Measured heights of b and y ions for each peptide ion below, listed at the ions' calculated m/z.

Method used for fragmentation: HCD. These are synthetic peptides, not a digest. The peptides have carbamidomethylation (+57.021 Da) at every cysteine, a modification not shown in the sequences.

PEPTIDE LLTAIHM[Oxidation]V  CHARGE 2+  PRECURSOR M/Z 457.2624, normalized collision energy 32
118.086=0.020 y1
227.175=0.440 b2
265.122=0.220 y2
328.223=0.060 b3
344.178=0.020 y6^2
399.260=0.030 b4
402.181=1.000 y3
515.265=0.280 y4
586.302=0.260 y5
687.349=0.970 y6
800.433=0.150 y7

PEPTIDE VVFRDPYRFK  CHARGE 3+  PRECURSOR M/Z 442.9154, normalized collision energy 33
147.113=0.030 y1
199.144=0.060 b2
294.181=0.030 y2
355.703=0.170 y5^2
450.282=0.050 y3
491.267=0.030 y7^2
502.314=0.020 b4
517.283=0.010 b8^2
564.801=0.990 y8^2
613.346=0.190 y4
614.335=1.000 y9^2
617.341=0.280 b5
710.398=0.480 y5
825.425=0.060 y6

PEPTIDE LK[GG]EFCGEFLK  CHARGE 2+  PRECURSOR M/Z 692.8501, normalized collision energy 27
147.113=0.110 y1
260.197=0.080 y2
356.229=0.210 b2
407.265=0.110 y3
485.272=0.140 b3
489.721=0.010 b7^2
536.308=0.020 y4
563.255=0.020 b8^2
593.329=0.100 y5
632.340=0.050 b4
636.308=0.520 y9^2
753.360=0.160 y6
792.371=0.040 b5
849.392=0.020 b6
900.428=0.350 y7
978.435=0.080 b7
1029.471=1.000 y8
1125.503=0.100 b8
1238.587=0.080 b9
1271.609=0.040 y9

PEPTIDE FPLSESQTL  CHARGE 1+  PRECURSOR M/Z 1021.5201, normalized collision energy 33
132.102=0.070 y1
233.150=0.140 y2
245.128=1.000 b2
358.213=0.480 b3
445.245=0.500 b4
574.287=0.450 b5
661.319=0.220 b6
789.378=0.260 b7
874.452=0.250 y8
890.425=0.120 b8

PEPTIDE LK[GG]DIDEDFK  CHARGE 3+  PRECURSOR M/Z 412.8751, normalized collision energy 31
147.113=0.400 y1
236.132=0.040 b3^2
294.181=1.000 y2
356.229=0.110 b2
409.208=0.270 y3
471.256=0.370 b3
538.251=0.340 y4
584.340=0.070 b4
653.278=0.810 y5
766.362=0.110 y6
881.389=0.190 y7